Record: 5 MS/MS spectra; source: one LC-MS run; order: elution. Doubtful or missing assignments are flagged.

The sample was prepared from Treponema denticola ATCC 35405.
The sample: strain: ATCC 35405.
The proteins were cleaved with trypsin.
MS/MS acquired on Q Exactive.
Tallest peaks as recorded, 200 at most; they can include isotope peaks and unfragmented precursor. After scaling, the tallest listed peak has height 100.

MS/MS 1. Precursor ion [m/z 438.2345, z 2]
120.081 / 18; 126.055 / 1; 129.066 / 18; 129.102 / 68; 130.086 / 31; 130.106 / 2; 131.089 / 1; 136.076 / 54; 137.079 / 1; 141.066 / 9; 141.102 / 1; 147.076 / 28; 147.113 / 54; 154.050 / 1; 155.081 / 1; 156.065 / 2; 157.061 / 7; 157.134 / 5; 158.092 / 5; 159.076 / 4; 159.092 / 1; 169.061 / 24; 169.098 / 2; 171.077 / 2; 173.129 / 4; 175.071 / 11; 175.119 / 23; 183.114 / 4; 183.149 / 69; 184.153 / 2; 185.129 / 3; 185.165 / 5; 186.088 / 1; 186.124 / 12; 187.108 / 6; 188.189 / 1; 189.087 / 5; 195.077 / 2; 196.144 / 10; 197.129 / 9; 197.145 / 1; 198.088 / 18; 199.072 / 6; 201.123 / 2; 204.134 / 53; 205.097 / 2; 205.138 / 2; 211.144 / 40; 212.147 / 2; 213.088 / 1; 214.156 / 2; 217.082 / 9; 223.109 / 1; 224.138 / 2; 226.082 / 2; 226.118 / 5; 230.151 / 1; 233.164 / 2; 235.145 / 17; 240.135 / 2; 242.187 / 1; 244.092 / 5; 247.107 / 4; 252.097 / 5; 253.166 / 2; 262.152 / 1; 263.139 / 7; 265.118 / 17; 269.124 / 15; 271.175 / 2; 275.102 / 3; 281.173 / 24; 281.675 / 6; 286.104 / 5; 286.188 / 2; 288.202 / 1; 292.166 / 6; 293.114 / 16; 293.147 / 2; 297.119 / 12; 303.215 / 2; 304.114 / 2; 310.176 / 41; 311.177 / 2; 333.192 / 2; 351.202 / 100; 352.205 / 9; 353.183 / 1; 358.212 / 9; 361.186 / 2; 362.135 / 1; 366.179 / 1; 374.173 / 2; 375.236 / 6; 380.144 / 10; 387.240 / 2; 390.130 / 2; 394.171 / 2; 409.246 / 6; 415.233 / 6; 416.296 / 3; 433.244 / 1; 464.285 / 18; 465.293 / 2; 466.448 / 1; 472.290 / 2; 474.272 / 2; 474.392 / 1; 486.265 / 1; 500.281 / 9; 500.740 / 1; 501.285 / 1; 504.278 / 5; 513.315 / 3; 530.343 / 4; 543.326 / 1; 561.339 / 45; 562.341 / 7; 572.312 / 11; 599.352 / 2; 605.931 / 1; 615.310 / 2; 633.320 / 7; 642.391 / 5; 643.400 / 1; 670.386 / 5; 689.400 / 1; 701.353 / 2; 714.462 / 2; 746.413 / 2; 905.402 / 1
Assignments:
mz,ion
147.113,y1
204.134,y2
351.202,y3
464.285,y4
561.339,y5
281.173,y5²⁺
689.400,y7
746.413,y8
244.092,b3
129.102,y1-H2O
130.086,y1-NH3
186.124,y2-H2O
187.108,y2-NH3
333.192,y3-H2O
169.061,b2-H2O
226.082,b3-H2O
297.119,b4-H2O
394.171,b5-H2O
159.076,a2
186.088,int GGA
226.118,int GAP
358.212,int PIF
415.233,int PIFG
120.081,imm F
130.106,y1-H2O+i
131.089,y1-NH3+i
205.138,y2+i
281.675,y5²⁺+i
352.205,y3+i
465.293,y4+i
562.341,y5+i
Peptide call: EGGAPIFGK
Estimated confidence: confident, 99%
Close rivals: none
Elemental formula: C40H62N10O12 | Precursor error: -0.5 ppm

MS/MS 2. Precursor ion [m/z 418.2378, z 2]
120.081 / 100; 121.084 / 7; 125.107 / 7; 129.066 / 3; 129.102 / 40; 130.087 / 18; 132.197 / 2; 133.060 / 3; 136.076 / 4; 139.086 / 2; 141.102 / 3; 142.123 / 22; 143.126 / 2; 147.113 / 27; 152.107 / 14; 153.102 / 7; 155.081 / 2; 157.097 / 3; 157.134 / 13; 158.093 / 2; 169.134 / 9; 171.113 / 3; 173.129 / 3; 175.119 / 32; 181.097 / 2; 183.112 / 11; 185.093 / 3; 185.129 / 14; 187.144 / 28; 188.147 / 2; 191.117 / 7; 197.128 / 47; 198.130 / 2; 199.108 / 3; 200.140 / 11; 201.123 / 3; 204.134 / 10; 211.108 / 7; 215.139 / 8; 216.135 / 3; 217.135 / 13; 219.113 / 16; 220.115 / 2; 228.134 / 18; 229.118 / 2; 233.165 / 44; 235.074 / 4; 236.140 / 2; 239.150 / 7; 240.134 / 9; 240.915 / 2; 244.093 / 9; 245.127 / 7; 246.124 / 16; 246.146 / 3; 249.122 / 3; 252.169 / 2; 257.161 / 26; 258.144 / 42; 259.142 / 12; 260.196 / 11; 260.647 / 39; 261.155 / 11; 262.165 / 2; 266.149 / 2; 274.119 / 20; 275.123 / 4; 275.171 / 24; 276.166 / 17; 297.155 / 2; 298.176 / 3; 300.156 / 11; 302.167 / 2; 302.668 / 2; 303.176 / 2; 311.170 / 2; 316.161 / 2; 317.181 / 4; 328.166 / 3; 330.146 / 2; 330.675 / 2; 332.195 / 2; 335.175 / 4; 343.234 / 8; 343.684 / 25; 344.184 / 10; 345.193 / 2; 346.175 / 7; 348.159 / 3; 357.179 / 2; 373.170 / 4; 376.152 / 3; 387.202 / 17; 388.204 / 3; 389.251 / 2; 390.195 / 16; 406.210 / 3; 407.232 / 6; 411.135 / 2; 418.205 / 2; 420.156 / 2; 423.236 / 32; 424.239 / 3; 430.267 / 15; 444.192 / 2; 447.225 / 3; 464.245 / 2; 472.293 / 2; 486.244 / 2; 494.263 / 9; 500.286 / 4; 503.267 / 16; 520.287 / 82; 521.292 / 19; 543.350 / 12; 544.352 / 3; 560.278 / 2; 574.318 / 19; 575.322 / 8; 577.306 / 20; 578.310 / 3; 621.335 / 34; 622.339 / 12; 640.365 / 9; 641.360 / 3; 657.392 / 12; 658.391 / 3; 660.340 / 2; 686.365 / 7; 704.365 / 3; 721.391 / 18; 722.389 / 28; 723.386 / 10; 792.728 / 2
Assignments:
mz,ion
175.119,y1
276.166,y2
423.236,y3
520.287,y4
260.647,y4²⁺
621.335,y5
311.170,y5²⁺
722.389,y6
215.139,b2
158.093,y1-NH3
259.142,y2-NH3
406.210,y3-NH3
302.167,y5-H2O²⁺
197.128,b2-H2O
298.176,b3-H2O
187.144,a2
300.156,int TTP
328.166,int TPF-H2O
346.175,int TPF
447.225,int TTPF
120.081,imm F
121.084,imm F+i
188.147,a2+i
198.130,b2-H2O+i
302.668,y5-H2O²⁺+i
424.239,y3+i
521.292,y4+i
622.339,y5+i
723.386,y6+i
Peptide call: LTTPFTR
Estimated confidence: fairly confident, 95%
Close rivals: none
Elemental formula: C38H62N10O11 | Precursor error: +1.3 ppm

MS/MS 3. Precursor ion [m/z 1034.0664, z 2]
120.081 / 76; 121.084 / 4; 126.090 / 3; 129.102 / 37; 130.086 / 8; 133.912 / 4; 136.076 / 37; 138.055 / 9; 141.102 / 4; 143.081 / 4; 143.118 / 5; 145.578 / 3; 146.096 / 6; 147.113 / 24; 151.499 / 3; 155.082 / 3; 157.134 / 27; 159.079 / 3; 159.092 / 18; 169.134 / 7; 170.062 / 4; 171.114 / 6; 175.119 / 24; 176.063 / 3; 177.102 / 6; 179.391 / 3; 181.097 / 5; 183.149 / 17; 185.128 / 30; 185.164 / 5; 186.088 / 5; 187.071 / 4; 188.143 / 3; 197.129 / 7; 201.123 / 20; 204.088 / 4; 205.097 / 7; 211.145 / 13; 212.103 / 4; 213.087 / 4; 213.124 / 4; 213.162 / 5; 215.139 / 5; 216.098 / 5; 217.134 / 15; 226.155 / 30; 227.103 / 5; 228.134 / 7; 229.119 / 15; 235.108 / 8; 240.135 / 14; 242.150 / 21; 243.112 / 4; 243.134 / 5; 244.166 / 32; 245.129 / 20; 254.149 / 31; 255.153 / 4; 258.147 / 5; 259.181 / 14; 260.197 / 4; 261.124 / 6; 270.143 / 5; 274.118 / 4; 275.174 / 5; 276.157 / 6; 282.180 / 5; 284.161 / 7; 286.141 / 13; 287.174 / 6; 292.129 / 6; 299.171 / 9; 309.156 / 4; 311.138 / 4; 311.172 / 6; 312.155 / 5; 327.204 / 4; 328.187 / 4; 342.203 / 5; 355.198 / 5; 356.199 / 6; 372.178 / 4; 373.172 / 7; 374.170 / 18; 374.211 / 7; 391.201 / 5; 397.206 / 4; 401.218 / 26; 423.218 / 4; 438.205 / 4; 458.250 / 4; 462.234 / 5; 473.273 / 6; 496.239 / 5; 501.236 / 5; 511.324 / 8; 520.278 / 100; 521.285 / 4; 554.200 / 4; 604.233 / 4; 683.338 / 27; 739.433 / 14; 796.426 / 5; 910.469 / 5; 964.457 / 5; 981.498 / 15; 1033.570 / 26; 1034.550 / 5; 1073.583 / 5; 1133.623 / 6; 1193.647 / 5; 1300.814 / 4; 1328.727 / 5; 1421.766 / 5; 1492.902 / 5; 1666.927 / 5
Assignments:
mz,ion
147.113,y1
276.157,y2
423.218,y3
520.278,y4
683.338,y5
796.426,y6
910.469,y7
981.498,y8
1193.647,y10
1421.766,y12
185.128,b2
242.150,b3
129.102,y1-H2O
130.086,y1-NH3
258.147,y2-H2O
157.134,a2
274.118,int GFS-H2O
286.141,int GID
292.129,int GFS
299.171,int IAN
328.187,int DIV
342.203,int IDI
373.172,int SGID
374.170,int PFE
462.234,int ANLY
120.081,imm F
136.076,imm Y
121.084,imm F+i
521.285,y4+i
Peptide call: ALGFSGIDIVIANLYPFEK
Estimated confidence: confident, 98%
Close rivals: none
Elemental formula: C99H151N21O27 | Precursor error: +4.6 ppm

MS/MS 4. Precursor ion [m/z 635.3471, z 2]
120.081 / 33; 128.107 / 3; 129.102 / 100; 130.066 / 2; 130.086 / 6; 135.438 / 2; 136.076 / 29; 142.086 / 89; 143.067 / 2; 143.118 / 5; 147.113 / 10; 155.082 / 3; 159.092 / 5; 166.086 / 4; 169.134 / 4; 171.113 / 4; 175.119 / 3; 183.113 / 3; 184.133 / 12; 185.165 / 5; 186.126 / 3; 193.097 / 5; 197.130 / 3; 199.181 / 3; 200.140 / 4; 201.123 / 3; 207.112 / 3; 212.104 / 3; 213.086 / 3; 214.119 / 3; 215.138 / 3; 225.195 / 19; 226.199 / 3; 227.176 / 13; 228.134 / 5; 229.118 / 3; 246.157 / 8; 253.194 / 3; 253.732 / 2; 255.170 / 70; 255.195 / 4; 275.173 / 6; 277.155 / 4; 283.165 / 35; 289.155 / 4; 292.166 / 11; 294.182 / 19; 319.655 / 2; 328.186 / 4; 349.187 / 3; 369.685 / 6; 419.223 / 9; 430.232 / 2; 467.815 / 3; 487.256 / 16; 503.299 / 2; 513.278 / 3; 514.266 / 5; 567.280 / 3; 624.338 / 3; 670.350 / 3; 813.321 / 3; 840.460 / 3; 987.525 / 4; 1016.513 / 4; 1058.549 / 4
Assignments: -
Peptide call: no reliable match

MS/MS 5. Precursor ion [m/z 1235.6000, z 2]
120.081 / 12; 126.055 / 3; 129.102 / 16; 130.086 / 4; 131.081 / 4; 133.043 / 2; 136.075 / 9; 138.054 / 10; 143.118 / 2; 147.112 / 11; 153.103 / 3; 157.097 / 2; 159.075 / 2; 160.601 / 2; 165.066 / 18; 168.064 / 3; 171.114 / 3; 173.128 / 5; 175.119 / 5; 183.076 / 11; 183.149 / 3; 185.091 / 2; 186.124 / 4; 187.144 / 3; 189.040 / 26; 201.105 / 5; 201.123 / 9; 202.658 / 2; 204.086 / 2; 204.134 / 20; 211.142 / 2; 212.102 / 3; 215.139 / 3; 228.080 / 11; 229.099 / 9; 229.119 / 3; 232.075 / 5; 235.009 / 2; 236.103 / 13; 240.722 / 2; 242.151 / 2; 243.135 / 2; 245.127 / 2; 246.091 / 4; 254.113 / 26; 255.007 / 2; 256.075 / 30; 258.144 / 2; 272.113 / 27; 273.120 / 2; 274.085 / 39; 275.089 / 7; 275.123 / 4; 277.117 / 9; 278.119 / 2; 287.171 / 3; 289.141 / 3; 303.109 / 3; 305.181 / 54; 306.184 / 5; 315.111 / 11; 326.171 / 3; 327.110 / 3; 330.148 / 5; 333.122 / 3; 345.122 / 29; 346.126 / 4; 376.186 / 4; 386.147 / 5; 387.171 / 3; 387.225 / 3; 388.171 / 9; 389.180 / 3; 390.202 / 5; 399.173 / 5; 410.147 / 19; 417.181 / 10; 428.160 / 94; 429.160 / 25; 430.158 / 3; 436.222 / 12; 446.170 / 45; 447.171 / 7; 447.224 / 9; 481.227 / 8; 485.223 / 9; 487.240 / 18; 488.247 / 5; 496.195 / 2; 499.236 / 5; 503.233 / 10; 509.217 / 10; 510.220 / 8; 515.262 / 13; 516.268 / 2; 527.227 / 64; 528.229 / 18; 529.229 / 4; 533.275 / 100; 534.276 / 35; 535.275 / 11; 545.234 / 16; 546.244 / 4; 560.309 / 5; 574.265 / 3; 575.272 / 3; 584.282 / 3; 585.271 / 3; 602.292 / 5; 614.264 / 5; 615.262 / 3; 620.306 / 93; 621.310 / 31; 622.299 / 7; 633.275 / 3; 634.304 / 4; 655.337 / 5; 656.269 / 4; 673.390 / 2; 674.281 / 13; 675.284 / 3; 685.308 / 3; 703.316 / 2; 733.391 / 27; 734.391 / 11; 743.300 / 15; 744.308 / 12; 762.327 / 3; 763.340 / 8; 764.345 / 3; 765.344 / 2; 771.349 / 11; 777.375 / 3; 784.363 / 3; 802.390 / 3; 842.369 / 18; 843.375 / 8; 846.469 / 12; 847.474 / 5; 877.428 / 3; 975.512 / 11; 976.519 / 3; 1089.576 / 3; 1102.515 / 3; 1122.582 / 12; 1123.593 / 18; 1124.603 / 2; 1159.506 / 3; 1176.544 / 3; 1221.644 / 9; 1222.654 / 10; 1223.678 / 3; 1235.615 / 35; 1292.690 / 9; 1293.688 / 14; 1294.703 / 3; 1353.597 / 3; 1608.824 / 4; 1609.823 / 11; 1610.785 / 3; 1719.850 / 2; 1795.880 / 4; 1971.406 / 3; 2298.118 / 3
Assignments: -
Peptide call: no reliable match